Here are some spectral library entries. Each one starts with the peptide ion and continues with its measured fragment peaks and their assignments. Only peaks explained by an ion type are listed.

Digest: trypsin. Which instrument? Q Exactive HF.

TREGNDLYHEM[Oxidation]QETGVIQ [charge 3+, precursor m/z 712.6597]
130.0502:899 (y1-17);136.0760:536 (imm. Y);147.0768:1000 (y1)
159.0766:83 (TG internal);260.1610:369 (y2);608.2738:61 (b10^2)
673.2877:259 (b6);681.7965:75 (b11^2);745.8187:71 (b12^2)
786.3751:115 (b7);889.3842:91 (b15^2);921.4305:60 (y8)
949.4371:245 (b8);1058.5002:69 (a9);1086.4939:133 (b9)
1215.5253:85 (b10)
How sure: 99%